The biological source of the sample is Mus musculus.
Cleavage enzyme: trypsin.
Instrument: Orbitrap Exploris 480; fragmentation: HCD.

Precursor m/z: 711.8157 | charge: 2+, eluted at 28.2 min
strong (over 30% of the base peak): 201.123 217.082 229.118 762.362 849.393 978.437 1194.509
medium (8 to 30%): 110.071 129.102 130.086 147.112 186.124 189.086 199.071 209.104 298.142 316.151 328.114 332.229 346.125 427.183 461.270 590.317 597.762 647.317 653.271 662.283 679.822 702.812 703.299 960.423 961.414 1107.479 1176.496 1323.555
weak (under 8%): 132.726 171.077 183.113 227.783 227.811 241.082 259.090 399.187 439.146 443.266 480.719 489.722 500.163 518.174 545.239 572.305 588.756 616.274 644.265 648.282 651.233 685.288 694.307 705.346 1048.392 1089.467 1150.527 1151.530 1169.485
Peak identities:
147.11 y1+
332.23 y3+
461.27 y4+
590.32 y5+
705.35 y6+
762.36 y7+
849.39 y8+
978.44 y9+
489.72 y9++
1107.48 y10+
1194.51 y11+
597.76 y11++
1323.56 y12+
662.28 y12++
229.12 b2+
316.15 b3+
129.10 y1-H2O+
130.09 y1-NH3+
443.27 y4-H2O+
572.31 y5-H2O+
960.42 y9-H2O+
961.41 y9-NH3+
480.72 y9-H2O++
1089.47 y10-H2O+
545.24 y10-H2O++
1176.50 y11-H2O+
588.76 y11-H2O++
653.27 y12-H2O++
298.14 b3-H2O+
427.18 b4-H2O+
201.12 a2+
702.81 p-H2O++
703.30 p-NH3++
186.12 int(GK)
189.09 int(ES-CO)
199.07 int(ES-H2O)
217.08 int(ES)
241.08 int(EE-H2O)
259.09 int(EE)
328.11 int(ESE-H2O)
346.13 int(ESE)
First choice: VESEESGDEEGKK 99%
Mods: none | Intensity explained: 85% | Bonds covered: 11 of 12 | Taxon: Mus musculus | Observed mass: 1421.617 Da | Residues the ladder does not order: G11-K12